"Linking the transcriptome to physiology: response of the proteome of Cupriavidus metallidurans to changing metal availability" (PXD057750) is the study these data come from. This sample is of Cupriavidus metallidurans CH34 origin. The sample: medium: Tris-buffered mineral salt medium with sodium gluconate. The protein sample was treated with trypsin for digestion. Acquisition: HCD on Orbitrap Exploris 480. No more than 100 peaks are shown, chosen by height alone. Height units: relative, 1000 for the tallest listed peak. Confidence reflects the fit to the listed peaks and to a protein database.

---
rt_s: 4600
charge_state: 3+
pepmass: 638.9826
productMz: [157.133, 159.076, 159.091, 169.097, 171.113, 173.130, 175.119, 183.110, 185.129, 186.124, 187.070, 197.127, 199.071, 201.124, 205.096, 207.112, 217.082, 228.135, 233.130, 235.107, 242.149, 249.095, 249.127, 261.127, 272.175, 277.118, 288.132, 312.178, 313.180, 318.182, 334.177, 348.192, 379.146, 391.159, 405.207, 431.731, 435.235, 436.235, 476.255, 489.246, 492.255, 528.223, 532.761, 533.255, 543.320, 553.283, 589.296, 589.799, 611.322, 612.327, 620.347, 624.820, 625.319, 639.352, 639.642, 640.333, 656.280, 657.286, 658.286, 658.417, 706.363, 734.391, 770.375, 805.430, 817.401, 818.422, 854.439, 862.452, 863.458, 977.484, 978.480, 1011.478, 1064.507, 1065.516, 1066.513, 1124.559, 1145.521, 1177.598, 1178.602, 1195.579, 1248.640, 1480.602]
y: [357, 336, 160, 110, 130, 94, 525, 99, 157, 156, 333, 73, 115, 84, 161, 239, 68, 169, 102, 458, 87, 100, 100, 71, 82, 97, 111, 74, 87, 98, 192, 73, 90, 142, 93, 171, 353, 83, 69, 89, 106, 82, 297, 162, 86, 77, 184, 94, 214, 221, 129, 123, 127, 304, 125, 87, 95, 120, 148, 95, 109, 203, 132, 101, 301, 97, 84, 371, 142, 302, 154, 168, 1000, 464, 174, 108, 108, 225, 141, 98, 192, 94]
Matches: {"GEFGIYAISDGANK[Carbamidomethyl]PYR": 0.75, "another sequence or form": 0.25}
Measured neutral mass: 1913.926 Da
Peak assignments: 157.133: internal-AI-CO | 159.076: a2 | 171.113: internal-GI | 173.130: internal-IS-CO | 175.119: y1 | 185.129: internal-AI | 187.070: b2 | 201.124: internal-IS | 205.096: internal-FG | 207.112: internal-YA-CO | 235.107: internal-YA | 277.118: internal-EF | 318.182: internal-FGI | 334.177: internal-GIY | 348.192: internal-IYA | 391.159: b4 | 431.731: y7++ | 435.235: y3 | 436.235: y3 isotope | 489.246: y8++ | 532.761: y9++ | 589.296: y10++ | 589.799: y10++ isotope | 620.347: y4 | 624.820: y11++ | 625.319: y11++ isotope | 706.363: y12++ | 734.391: y5 | 805.430: y6 | 862.452: y7 | 863.458: y7 isotope | 977.484: y8 | 978.480: y8 isotope | 1064.507: y9 | 1065.516: y9 isotope | 1066.513: y9 2nd isotope | 1177.598: y10 | 1178.602: y10 isotope | 1248.640: y11